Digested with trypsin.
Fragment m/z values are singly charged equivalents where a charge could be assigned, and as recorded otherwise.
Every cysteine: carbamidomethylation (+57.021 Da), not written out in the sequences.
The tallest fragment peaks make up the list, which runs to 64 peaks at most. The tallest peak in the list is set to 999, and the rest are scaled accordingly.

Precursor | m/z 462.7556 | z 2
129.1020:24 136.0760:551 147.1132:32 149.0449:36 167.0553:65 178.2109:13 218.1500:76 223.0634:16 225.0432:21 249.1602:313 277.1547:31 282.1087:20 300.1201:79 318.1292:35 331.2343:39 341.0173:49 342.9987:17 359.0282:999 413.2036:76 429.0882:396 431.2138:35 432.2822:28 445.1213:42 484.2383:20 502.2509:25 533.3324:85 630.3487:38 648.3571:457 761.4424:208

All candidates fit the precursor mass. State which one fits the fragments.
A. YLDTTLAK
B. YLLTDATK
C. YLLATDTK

A: YLDTTLAK. Match counts for b and y ions: 8 for A, 4 for B and 4 for C.

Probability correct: 99%
Fragment matches: y_1-H2O at 129.10, Y immonium at 136.08, y_1 at 147.11, y_2 at 218.15, a_2 at 249.16, b_2 at 277.15, int(DTT-H2O) at 300.12, int(DTT) at 318.13, y_3 at 331.23, int(LDTT) at 431.21, y_4 at 432.28, y_5 at 533.33, y_6-H2O at 630.35, y_6 at 648.36, y_7 at 761.44